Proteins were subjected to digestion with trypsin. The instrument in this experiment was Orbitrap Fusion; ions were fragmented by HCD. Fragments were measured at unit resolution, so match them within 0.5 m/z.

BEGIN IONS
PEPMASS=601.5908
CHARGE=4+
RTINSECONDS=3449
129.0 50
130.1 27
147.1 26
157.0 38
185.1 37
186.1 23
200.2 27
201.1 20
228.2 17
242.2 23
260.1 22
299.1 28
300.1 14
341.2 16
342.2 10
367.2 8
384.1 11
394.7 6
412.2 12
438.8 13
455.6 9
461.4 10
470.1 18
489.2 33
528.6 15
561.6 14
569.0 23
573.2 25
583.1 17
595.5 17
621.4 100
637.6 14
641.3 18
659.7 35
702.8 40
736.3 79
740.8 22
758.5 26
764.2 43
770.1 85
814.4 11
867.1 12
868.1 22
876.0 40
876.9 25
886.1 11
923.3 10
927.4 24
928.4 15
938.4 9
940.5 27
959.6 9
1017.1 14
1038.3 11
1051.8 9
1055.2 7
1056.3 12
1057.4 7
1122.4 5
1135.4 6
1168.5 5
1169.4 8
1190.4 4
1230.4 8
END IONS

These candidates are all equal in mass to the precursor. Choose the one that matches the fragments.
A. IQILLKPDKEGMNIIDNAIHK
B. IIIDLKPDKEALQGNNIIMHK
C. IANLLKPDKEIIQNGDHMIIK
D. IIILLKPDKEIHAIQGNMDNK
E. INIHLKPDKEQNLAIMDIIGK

C - IANLLKPDKEIIQNGDHMIIK.

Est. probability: 0.99
Explained peaks:
y(13)++ 770.1
y(1)-H2O+ 129.0
y(20)+++ 764.2
y(18)+++ 702.8
y(15)++ 876.0
a(2)+ 157.0
b(2)+ 185.1
b(3)+ 299.1
y(16)++ 940.5
y(1)+ 147.1
y(8)+ 927.4
y(2)+ 260.1
y(5)+ or y(11)++ 641.3
y(8)+ iso1 928.4
b(10)++ 561.6
b(4)+ 412.2
y(15)-H2O++ 867.1
y(10)+ 1168.5
b(10)+ 1122.4